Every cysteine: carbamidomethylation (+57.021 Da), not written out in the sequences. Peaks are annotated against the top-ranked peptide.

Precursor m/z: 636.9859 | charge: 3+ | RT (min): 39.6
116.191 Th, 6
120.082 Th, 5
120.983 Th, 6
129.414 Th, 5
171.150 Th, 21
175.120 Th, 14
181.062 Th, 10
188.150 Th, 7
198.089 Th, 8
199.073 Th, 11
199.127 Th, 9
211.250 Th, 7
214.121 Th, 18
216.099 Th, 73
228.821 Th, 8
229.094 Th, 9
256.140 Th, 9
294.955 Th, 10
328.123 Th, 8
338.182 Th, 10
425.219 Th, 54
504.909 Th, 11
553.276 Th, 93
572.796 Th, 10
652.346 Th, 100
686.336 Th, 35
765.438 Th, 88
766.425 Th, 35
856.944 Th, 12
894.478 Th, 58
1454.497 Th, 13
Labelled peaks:
y(1) +R 175.120
y(2) +Y 338.182
y(3) +S 425.219
y(4) +Q 553.276
y(5) +V 652.346
y(6) +L 765.438
y(7) +E 894.478
b(2) +SQ 216.099
b(6) 686.336
b(2)-H2O 198.089
b(2)-NH3 199.073
internal VN 214.121
internal NN 229.094
Candidate: SQEELVNNTELVQSYR, probability 0.99
Mods: none
Elemental formula: C80H129N23O31
Bond coverage: 9 of 15
Source protein: Protein NDRG4 (NDRG4, Q9ULP0)
Protein's organism: Homo sapiens
Measured neutral mass: 1907.936 Da
Residues whose order the peaks leave open: S1-Q2, E3-V6, N7-T9

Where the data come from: Species: Homo sapiens. Fragmented by HCD.